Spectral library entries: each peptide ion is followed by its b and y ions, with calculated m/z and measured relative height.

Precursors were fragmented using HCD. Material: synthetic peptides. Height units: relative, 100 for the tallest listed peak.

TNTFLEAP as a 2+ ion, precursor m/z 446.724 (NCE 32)
116.071 : 100 y1
187.108 : 24 y2
216.098 : 10 b2
316.150 : 3 y3
317.146 : 7 b3
464.214 : 3 b4
577.298 : 2 b5
706.341 : 5 b6
777.378 : 7 b7

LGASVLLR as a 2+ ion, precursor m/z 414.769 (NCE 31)
171.113 : 60 b2
175.119 : 20 y1
242.150 : 12 b3
250.681 : 2 y4^2+
288.203 : 9 y2
329.182 : 2 b4
358.227 : 1 y7^2+
401.287 : 19 y3
428.250 : 2 b5
500.355 : 16 y4
587.388 : 42 y5
658.425 : 49 y6
715.446 : 100 y7

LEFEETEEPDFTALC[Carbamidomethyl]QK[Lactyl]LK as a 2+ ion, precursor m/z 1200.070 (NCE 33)
147.113 : 13 y1
243.134 : 100 b2
260.197 : 10 y2
390.202 : 28 b3
460.313 : 32 y3
519.245 : 25 b4
588.372 : 25 y4
648.288 : 8 b5
749.335 : 7 b6
878.378 : 6 b7

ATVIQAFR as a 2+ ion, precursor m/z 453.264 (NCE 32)
173.092 : 53 b2
175.119 : 26 y1
261.145 : 2 y4^2+
272.160 : 15 b3
317.687 : 9 y5^2+
322.187 : 12 y2
367.221 : 3 y6^2+
385.245 : 2 b4
393.224 : 25 y3
513.303 : 1 b5
521.283 : 86 y4
584.340 : 1 b6
634.367 : 100 y5
733.436 : 59 y6
834.483 : 4 y7

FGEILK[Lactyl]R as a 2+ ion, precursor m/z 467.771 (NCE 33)
175.119 : 39 y1
205.097 : 36 b2
301.205 : 2 y4^2+
334.140 : 21 b3
375.235 : 21 y2
447.224 : 2 b4
488.319 : 58 y3
601.403 : 52 y4
730.446 : 40 y5
787.467 : 100 y6

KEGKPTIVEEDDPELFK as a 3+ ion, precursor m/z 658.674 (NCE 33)
147.113 : 45 y1
258.145 : 27 b2
294.181 : 31 y2
315.166 : 6 b3
377.727 : 8 b7^2+
407.265 : 13 y3
427.261 : 5 b8^2+
443.261 : 8 b4
561.253 : 7 y9^2+
633.361 : 100 y5
641.362 : 22 b6
671.330 : 7 b12^2+
748.388 : 20 y6
754.446 : 14 b7
766.380 : 9 y13^2+
853.514 : 11 b8
863.415 : 21 y7
992.457 : 31 y8
1121.500 : 58 y9
1220.568 : 22 y10
1341.653 : 7 b12

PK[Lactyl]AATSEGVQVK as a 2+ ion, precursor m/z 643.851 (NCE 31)
147.113 : 56 y1
246.181 : 39 y2
298.176 : 100 b2
314.669 : 6 b6^2+
330.190 : 1 y6^2+
369.213 : 55 b3
374.240 : 24 y3
407.701 : 21 b8^2+
440.250 : 25 b4
473.308 : 1 y4
530.330 : 22 y5
541.298 : 3 b5
595.325 : 20 y11^2+
628.330 : 12 b6
659.372 : 5 y6
746.404 : 22 y7
757.373 : 8 b7
814.394 : 14 b8
847.452 : 36 y8
913.463 : 20 b9
918.489 : 50 y9
989.526 : 91 y10
1041.521 : 19 b10
1189.642 : 56 y11

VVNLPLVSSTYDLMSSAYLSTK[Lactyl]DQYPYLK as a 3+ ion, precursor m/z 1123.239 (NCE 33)
147.113 : 17 y1
199.144 : 20 b2
260.197 : 20 y2
313.187 : 63 b3
423.260 : 15 y3
426.271 : 19 b4
520.313 : 100 y4
636.408 : 15 b6
683.376 : 21 y5
735.476 : 9 b7
811.435 : 9 y6
926.462 : 12 y7
1126.578 : 14 y8
1227.626 : 13 y9
1314.658 : 35 y10
1427.742 : 16 y11
1471.723 : 18 y25^2+